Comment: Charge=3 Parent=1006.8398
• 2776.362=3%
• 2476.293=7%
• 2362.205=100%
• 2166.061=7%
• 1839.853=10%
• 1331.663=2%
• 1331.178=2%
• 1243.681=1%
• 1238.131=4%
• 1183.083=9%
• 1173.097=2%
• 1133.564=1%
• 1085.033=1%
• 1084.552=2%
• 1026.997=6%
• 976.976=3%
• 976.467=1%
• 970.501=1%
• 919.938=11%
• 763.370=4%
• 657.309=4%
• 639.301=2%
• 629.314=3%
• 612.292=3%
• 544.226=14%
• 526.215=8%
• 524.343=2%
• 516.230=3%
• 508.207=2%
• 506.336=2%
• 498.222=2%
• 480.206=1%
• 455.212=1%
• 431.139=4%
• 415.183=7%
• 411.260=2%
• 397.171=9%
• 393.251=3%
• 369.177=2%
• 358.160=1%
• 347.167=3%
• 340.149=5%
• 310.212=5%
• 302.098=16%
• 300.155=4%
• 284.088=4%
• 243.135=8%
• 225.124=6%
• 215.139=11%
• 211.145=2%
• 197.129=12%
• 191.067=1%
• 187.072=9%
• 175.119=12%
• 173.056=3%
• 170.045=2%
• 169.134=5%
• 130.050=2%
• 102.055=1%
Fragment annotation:
y1	175.119
y3	347.167
y13 2+	763.370
y16 2+	919.938
y17 2+	976.467
y18 2+	1026.997
y19	2166.061
y21	2362.205
y22 2+	1238.131
y24 2+	1331.178
y25	2776.362
b2	243.135
b3	358.160
b4	415.183
b5	544.226
b6	657.309
y11-H2O 2+	629.314
y21-NH3 2+	1173.097
b2-H2O	225.124
b3-H2O	340.149
b4-H2O	397.171
b5-H2O	526.215
b6-H2O	639.301
a1	102.055
a2	215.139
a5	516.230
int. PV-CO	169.134
int. DG	173.056
int. GE	187.072
int. PV	197.129
int. LP	211.145
int. DGE-H2O	284.088
int. GEL	300.155
int. DGE	302.098
int. LPV	310.212
int. PVLT	411.260
int. PVLTL	524.343
Top hit: ELDGELPVLTLPTDYSRPAVQTFEGDR
Match confidence: 0.90
PTMs: none | Monoisotopic mass: 3017.4982 Da | Bonds covered: 12 of 26 | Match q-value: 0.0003 | From protein: Surfactin synthase subunit 1 (srfAA, P27206) | Taxon: Bacillus subtilis

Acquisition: Material from Bacillus subtilis subsp. subtilis str. 168 was analysed. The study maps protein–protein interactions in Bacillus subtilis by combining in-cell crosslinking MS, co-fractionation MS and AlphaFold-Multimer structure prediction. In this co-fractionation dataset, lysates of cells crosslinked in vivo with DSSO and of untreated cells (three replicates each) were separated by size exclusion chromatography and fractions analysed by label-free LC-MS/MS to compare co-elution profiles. Sample details: strain: 168. Proteolysis: trypsin. The peptides were measured on Q Exactive.